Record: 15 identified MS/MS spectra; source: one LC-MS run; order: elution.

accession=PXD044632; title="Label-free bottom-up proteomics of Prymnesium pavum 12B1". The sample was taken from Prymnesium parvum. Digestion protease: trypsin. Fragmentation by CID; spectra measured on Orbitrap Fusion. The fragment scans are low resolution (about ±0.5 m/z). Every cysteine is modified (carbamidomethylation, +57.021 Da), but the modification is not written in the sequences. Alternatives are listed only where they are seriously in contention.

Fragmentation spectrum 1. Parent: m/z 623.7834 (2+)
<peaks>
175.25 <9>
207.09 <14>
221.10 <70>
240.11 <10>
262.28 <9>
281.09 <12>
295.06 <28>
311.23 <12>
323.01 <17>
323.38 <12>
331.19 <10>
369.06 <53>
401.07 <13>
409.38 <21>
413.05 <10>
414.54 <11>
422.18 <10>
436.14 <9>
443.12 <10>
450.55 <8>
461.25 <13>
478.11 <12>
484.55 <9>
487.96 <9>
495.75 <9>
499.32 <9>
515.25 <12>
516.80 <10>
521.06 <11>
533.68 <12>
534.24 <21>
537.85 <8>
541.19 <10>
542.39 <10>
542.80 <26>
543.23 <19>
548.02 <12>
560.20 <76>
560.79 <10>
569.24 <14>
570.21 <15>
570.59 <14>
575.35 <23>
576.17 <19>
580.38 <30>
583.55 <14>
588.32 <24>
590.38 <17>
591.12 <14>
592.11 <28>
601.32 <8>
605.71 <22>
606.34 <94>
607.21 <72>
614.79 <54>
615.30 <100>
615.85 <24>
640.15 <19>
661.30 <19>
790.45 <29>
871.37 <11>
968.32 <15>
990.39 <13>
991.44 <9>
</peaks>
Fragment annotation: y1 175.25, y2 262.28, y4 461.25, y5 590.38, y6 661.30, y7 790.45, y9 990.39, y10^2 560.20, b2-NH3 240.11, b3-NH3 311.23, b5-NH3 569.24, precursor-H2O^2 614.79, y9 13C 991.44
Possible peptides:
1. QQAEEAEQASR (prob. 99%)

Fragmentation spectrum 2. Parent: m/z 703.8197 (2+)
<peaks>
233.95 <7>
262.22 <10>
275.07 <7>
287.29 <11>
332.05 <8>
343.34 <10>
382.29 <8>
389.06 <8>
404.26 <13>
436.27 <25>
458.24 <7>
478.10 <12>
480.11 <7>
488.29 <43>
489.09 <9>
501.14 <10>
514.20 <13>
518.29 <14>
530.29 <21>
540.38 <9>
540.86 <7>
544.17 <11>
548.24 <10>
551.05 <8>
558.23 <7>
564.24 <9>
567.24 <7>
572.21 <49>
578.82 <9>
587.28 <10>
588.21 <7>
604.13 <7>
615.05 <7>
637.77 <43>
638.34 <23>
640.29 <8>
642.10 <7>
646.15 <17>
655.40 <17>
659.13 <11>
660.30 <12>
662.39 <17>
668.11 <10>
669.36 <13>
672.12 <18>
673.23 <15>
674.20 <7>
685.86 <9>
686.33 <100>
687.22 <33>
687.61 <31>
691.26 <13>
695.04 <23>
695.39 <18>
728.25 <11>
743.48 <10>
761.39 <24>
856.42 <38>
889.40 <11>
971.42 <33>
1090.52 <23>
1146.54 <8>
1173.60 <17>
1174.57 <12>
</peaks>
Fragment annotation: y4 436.27, y7 761.39, y8 889.40, y10 1090.52, y13^2 660.30, b5 404.26, b6 518.29, b8 743.48, b9 856.42, b10 971.42, b12 1173.60, b12^2 587.28, b13^2 637.77, y3-NH3 332.05, b6-NH3 501.14, precursor-H2O^2 695.04, b12 13C 1174.57
Possible peptides:
1. SSAASNKPLDSDTN (prob. 99%)

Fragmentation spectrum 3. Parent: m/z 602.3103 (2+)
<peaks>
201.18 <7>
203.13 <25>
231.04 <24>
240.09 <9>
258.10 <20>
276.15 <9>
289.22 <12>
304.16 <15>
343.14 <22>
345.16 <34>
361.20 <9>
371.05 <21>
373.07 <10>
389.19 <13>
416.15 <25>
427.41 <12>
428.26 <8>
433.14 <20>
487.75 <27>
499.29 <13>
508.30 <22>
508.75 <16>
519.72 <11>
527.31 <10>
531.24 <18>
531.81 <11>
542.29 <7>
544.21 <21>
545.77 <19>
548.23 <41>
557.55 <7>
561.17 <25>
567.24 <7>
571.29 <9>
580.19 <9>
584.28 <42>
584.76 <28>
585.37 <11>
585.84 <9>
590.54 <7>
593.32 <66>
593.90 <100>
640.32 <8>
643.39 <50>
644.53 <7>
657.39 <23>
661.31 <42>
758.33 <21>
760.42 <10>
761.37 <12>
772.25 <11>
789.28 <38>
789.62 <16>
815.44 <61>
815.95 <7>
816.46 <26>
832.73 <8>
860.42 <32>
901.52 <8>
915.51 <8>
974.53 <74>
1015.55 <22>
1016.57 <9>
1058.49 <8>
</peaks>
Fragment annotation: y3 289.22, y7 643.39, y8 758.33, y9 815.44, y11 1015.55, y11^2 508.30, b3 276.15, b4 389.19, b6 561.17, b10 915.51, y2-NH3 201.18, b3-H2O 258.10, b7-H2O 640.32, a4 361.20, precursor-H2O^2 593.32, y7 13C 644.53, y11 13C 1016.57
Possible peptides:
1. STSLGDPSAVAAK (prob. 99%)

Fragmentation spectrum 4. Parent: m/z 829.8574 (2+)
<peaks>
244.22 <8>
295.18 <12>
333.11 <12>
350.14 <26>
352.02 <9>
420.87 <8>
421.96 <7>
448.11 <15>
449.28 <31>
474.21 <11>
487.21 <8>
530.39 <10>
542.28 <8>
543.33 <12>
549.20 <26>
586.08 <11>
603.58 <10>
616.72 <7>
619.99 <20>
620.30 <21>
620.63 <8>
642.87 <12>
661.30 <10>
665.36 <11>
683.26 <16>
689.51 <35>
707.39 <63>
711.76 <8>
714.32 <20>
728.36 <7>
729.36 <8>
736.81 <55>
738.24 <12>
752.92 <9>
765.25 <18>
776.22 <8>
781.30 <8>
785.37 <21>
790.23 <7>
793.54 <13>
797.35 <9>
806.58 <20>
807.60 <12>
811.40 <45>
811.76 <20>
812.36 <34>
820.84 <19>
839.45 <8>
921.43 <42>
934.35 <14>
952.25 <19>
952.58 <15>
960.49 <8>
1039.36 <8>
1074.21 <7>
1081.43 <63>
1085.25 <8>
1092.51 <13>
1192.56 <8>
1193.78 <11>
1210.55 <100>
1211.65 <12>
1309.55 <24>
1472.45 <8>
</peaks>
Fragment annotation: y3 333.11, y4 448.11, y5 549.20, y6 620.30, y7 707.39, y8 806.58, y9 921.43, y10 1081.43, y11 1210.55, y12 1309.55, y13 1472.45, y13^2 736.81, b3 350.14, b4 449.28, b6 738.24, b8 952.25, b9 1039.36, y2-H2O 244.22, y11-H2O 1192.56, b8-H2O 934.35, b10-H2O 1092.51, precursor-H2O^2 820.84, y8 13C 807.60
Possible peptides:
1. SVYVECDVSATDADK (prob. 99%)

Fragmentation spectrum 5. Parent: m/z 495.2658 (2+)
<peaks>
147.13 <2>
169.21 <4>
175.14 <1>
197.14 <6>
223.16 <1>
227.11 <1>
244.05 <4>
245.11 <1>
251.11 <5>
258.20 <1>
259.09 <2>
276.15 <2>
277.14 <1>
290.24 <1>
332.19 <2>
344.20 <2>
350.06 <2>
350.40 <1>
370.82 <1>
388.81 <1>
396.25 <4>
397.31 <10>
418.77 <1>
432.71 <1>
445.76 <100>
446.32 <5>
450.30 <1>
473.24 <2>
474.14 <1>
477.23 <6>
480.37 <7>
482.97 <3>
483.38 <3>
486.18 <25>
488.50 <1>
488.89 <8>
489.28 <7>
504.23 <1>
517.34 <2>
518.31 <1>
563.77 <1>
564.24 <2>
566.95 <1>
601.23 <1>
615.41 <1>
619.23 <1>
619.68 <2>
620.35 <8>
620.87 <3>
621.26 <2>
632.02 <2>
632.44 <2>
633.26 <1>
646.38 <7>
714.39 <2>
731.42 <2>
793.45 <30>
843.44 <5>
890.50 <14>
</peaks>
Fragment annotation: y4 517.34, y5 646.38, y6 793.45, y6^2 397.31, y7 890.50, y7^2 445.76, b2 197.14, b3 344.20, b7 843.44, a2 169.21, precursor-H2O^2 486.18
Possible peptides:
1. VPFEQLEK (prob. 99%)

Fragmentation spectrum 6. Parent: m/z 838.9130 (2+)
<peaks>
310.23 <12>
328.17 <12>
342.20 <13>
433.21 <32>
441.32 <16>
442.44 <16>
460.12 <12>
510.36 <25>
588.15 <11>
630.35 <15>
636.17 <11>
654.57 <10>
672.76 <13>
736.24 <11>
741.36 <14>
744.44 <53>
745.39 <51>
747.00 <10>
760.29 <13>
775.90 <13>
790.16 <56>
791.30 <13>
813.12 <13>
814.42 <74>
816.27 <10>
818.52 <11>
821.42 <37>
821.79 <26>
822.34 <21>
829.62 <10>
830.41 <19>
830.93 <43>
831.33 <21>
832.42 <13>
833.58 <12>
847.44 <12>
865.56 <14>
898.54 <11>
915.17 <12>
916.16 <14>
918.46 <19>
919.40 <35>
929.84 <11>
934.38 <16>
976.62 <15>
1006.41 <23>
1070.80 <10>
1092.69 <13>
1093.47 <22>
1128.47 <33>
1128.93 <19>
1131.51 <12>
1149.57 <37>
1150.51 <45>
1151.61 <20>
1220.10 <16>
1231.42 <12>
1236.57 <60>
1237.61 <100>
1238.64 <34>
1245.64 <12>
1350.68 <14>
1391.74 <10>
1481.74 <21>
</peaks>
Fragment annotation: y4 433.21, y7 744.44, y8 831.33, y9 918.46, y12 1149.57, y13 1236.57, b3 328.17, b4 441.32, b12 1131.51, y6-NH3 630.35, y8-NH3 814.42, b3-H2O 310.23, b5-H2O 510.36, b8-H2O 741.36, y8 13C 832.42
Possible peptides:
1. VPMISGSSSSPTLSNGR (prob. 99%)

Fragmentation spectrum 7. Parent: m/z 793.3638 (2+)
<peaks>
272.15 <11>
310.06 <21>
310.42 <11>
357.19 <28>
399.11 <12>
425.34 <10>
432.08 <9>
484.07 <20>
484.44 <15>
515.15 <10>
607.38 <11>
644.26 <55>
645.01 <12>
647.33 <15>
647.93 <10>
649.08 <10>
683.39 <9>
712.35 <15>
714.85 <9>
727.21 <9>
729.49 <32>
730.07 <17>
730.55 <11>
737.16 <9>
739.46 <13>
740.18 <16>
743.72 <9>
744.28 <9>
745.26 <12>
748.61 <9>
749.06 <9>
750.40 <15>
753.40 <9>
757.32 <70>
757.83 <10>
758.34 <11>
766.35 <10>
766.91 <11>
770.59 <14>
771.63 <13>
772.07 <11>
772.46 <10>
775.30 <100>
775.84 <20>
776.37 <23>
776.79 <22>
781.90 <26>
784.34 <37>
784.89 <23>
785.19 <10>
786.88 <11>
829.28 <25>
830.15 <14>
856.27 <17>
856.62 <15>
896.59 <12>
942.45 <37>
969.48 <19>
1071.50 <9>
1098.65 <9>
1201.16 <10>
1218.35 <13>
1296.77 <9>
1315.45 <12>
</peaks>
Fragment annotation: y2 272.15, y4 515.15, y5 644.26, y6 757.32, y7 856.27, y8 969.48, y9 1098.65, y13^2 757.83, b8 829.28, b9 942.45, b10 1071.50, precursor-H2O^2 784.34, b8 13C 830.15
Possible peptides:
1. AEDDGELVLEENPR (prob. 99%)

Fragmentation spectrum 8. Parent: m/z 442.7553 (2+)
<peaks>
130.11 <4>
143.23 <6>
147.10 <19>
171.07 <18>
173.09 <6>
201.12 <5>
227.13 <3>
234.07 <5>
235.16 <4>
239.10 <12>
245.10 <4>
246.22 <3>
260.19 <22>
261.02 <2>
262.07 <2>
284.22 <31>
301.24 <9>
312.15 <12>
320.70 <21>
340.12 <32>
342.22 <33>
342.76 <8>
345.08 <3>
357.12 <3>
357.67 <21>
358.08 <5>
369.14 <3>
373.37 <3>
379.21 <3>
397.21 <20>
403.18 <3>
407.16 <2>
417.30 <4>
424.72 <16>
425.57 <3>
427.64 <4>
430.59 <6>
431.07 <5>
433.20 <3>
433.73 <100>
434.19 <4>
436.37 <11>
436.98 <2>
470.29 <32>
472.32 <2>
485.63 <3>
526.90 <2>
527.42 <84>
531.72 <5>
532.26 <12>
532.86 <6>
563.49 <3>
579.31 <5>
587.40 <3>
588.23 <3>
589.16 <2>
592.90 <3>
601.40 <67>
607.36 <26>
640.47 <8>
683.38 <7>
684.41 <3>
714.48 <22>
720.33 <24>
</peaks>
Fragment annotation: y1 147.10, y2 260.19, y3 373.37, y4 470.29, y5 527.42, y6 640.47, y6^2 320.70, b2 245.10, b3 358.08, y1-NH3 130.11, b2-H2O 227.13, b3-H2O 340.12, b4-H2O 397.21, b6-H2O 607.36, b7-H2O 720.33, precursor-H2O^2 433.73
Possible peptides:
1. EDLGPLLK (prob. 99%)

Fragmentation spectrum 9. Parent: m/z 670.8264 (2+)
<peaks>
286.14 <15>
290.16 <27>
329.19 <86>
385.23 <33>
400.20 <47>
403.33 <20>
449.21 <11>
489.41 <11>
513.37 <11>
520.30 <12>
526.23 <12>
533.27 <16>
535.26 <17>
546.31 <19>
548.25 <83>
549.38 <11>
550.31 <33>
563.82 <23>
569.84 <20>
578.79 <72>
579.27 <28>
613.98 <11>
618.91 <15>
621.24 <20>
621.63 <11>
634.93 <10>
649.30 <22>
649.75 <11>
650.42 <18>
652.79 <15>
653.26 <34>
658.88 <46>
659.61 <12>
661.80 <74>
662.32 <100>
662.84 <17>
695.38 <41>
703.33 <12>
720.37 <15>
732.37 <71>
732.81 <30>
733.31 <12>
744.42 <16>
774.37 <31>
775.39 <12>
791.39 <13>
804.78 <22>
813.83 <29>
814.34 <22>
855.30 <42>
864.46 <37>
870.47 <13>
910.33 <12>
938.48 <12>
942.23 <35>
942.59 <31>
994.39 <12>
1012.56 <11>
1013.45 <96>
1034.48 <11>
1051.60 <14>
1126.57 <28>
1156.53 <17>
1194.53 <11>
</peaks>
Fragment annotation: y2 290.16, y3 403.33, y4 550.31, y5 621.24, y7 864.46, y9 1156.53, y9^2 578.79, b6 720.37, b7 791.39, b8 938.48, b9 1051.60, y4-NH3 533.27, b6-NH3 703.33, b9-NH3 1034.48, a4 449.21, precursor-H2O^2 661.80
Possible peptides:
1. ALYENEAFIDR (prob. 99%)

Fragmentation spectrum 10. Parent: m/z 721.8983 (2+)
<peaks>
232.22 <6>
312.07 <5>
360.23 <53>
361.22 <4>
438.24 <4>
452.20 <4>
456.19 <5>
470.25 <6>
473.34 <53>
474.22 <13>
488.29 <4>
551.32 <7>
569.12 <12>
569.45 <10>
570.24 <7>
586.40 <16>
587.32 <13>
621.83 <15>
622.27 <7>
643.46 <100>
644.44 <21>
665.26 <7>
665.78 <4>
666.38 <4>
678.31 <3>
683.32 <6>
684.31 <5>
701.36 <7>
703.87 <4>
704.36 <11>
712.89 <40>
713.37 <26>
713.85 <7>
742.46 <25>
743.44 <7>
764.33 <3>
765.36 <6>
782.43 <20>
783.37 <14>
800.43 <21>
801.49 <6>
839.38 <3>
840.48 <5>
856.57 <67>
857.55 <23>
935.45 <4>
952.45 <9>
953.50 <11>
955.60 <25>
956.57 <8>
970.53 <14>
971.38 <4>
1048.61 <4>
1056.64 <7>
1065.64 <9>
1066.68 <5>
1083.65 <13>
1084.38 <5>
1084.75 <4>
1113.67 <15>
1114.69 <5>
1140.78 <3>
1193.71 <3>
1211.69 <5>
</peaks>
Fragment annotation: y2 232.22, y4 360.23, y5 473.34, y6 586.40, y7 643.46, y8 742.46, y9 856.57, y10 955.60, y11 1056.64, y12 1113.67, y13^2 621.83, b5 488.29, b6 587.32, b7 701.36, b8 800.43, b10 970.53, b11 1083.65, b12 1140.78, b13 1211.69, y5-NH3 456.19, b5-H2O 470.25, b7-H2O 683.32, b8-H2O 782.43, b9-NH3 840.48, b10-H2O 952.45, b10-NH3 953.50, b11-H2O 1065.64, b13-H2O 1193.71, y6-NH3 or b6-H2O 569.45, precursor-H2O^2 712.89, y4 13C 361.22, y5 13C 474.22, y7 13C 644.44, y8 13C 743.44, b8 13C 801.49, y10 13C 956.57, b10 13C 971.38, y12 13C 1114.69
Possible peptides:
1. LSEGTVNVGIIGAGR (prob. 99%)

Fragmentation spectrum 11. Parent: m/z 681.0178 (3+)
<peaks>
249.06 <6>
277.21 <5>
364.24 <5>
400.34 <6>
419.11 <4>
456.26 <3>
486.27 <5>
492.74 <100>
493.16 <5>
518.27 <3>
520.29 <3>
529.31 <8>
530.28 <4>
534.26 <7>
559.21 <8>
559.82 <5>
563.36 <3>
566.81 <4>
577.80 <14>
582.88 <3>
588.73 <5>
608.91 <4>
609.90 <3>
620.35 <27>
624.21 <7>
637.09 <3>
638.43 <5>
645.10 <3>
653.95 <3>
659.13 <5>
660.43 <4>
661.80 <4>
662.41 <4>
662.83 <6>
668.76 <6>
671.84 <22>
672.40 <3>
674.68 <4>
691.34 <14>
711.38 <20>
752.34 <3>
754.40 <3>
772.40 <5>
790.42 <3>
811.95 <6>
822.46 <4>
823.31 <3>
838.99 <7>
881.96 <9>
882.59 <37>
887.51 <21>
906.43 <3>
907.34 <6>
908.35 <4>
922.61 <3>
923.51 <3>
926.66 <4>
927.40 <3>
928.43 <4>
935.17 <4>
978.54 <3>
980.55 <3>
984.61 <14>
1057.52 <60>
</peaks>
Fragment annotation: y5 563.36, y6 620.35, y7 691.34, y8 790.42, y9 887.51, y10 984.61, y10^2 492.74, y15^2 754.40, y17^2 881.96, b4 534.26, b8 928.43, b9 1057.52, b9^2 529.31, b10^2 577.80, b16^2 811.95, y8-H2O 772.40, b13^2 or b6-NH3 711.38
Possible peptides:
1. YDVRPPVTEPPVAGGSFPR (prob. 99%)

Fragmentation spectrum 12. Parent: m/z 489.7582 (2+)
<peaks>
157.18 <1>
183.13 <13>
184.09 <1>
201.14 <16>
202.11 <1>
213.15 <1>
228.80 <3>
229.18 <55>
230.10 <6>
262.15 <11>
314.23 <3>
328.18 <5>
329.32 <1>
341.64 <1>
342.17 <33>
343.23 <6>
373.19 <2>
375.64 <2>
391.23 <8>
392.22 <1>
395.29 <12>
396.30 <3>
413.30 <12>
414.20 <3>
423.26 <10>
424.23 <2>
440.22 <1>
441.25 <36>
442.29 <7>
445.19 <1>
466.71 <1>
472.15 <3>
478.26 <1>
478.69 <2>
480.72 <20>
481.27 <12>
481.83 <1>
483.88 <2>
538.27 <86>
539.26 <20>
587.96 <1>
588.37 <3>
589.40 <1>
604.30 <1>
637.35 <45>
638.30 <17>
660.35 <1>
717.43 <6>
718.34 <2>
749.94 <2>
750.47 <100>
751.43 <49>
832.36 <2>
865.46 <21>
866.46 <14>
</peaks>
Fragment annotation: y2 262.15, y3 391.23, y4 538.27, y5 637.35, y6 750.47, y6^2 375.64, y7 865.46, b2 229.18, b3 342.17, b4 441.25, b5 588.37, b6 717.43, b4-H2O 423.26, a2 201.14, a3 314.23, a4 413.30, precursor-H2O^2 480.72, y3 13C 392.22, b4-H2O 13C 424.23, b4 13C 442.29, y4 13C 539.26, b5 13C 589.40, y5 13C 638.30, b6 13C 718.34, y6 13C 751.43, y7 13C 866.46
Possible peptides:
1. IDLVFEDK (prob. 99%)

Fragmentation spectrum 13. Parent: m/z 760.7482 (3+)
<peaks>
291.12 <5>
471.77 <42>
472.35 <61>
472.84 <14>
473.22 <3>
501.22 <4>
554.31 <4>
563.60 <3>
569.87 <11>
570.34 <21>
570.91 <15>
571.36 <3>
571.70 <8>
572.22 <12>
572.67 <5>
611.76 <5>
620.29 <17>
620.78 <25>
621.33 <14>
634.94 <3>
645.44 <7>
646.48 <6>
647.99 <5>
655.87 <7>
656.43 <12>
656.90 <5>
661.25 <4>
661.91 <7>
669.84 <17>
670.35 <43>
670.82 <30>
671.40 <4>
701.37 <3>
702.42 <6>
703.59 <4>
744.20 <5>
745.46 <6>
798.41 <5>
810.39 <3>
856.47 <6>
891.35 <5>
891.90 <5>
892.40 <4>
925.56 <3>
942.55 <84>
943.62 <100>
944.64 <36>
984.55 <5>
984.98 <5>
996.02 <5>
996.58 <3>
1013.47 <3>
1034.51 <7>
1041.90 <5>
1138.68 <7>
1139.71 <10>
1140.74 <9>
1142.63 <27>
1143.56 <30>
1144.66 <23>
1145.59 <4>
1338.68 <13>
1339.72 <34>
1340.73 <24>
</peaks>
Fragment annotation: y3 291.12, y6 645.44, y9 942.55, y9^2 471.77, y11 1138.68, y11^2 570.34, y16^3 570.91, y19^3 656.43, b10 1013.47, b11 1142.63, b11^2 572.22, b12^2 620.78, b13 1338.68, b13^2 669.84, y9-NH3 925.56, b10-NH3 996.58
Possible peptides:
1. LTVDAAANKEEPVPTVQIIGSK (prob. 90%)

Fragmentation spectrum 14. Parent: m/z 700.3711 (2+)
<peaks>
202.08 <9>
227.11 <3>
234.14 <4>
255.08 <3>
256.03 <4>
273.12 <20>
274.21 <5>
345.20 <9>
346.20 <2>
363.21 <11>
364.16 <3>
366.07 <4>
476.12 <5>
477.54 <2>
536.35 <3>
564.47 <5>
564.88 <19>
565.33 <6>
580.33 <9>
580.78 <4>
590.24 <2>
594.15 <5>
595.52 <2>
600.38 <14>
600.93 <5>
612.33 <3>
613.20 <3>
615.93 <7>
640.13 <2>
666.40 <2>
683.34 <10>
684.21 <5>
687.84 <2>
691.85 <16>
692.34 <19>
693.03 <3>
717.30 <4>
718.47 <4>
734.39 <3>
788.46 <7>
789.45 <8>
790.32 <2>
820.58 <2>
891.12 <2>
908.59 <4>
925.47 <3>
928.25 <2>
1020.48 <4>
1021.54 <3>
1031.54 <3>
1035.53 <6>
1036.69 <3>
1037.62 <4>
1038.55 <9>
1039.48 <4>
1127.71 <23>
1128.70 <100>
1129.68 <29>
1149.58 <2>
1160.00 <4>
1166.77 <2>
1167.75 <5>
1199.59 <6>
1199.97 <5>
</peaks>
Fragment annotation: y2 234.14, y3 363.21, y7 788.46, y10 1127.71, y10^2 564.47, b2 202.08, b3 273.12, b6 612.33, b7 683.34, b10 1037.62, y3-H2O 345.20, b3-H2O 255.08, b3-NH3 256.03, b7-NH3 666.40, b10-NH3 1020.48, b11-NH3 1149.58, precursor-NH3^2 692.34, y3 13C 364.16, b7 13C 684.21, b10-NH3 13C 1021.54
Possible peptides:
1. NSAPELAQLLESK (prob. 99%)

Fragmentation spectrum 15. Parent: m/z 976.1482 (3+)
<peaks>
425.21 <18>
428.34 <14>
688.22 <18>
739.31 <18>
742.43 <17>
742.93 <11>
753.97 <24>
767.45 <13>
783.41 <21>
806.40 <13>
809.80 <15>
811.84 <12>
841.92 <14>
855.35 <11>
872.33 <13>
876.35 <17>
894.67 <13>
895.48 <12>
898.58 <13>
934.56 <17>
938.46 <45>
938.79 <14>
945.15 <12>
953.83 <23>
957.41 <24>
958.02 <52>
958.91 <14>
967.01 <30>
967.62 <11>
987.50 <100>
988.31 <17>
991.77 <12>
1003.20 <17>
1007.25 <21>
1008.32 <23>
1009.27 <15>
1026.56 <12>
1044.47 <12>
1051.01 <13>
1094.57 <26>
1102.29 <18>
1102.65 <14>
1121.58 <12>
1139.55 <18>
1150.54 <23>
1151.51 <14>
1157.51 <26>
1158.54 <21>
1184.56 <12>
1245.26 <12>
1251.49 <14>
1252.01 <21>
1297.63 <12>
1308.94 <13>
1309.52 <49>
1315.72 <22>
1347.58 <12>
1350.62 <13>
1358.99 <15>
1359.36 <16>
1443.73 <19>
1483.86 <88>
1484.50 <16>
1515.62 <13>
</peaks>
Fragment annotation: y6 688.22, y9 987.50, y10 1102.65, y14 1483.86, y14^2 742.43, y15^2 806.40, y16^2 841.92, y20^2 1051.01, y21^2 1094.57, y24^2 1251.49, y25^2 1309.52, y27^3 938.46, b4 425.21, b7 739.31, b9 957.41, b10 1044.47, b11 1157.51, b13 1315.72, b14 1443.73, b23^2 1184.56, b11-H2O 1139.55, b13-H2O 1297.63, y9 13C 988.31
Possible peptides:
1. LPVDGEQSMSLSAKPNGLDPAMQGVWAK (prob. 99%)